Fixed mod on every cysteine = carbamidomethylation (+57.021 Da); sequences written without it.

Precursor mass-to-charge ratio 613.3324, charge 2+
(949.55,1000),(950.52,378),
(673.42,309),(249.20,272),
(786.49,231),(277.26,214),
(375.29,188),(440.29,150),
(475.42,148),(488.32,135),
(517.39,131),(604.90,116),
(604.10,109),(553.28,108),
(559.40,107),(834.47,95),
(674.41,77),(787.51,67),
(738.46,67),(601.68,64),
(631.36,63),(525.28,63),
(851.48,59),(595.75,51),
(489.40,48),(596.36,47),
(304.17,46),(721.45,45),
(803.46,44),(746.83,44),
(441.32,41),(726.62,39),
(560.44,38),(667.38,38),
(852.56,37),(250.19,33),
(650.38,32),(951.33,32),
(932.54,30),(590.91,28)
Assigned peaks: {"949.55": "y8", "950.52": "y8 13C", "673.42": "y6", "249.20": "a2", "786.49": "y7", "277.26": "b2", "375.29": "y3", "440.29": "b3", "475.42": "y8^2+", "488.32": "y4", "553.28": "b4", "559.40": "y5", "834.47": "b7-17", "674.41": "y6 13C", "787.51": "y7 13C", "738.46": "b6", "525.28": "a4", "851.48": "b7", "489.40": "y4 13C", "304.17": "y2", "721.45": "b6-17", "441.32": "b3 13C", "560.44": "y5 13C", "667.38": "b5", "852.56": "b7 13C", "650.38": "b5-17", "932.54": "y8-17"}
Proposed peptides:
1. YIYLNALAER - 0.99
Modified residues: none; Elemental formula: C57H88N14O16; Calculated mass: 1224.6503 Da; Intensity explained: 83%; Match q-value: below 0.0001; Measured neutral mass: 1224.650 Da; Stretches of unproven order: Y1-I2, E9-R10

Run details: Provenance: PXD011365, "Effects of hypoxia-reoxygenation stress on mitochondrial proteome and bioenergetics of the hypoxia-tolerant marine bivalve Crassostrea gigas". Organism: Magallana gigas. Sample details: material: gill mitochondria; extract: phosphoprotein-enriched mitochondrial proteins. The protease here was trypsin. Fragment masses are of low resolution, good to about 0.5 m/z.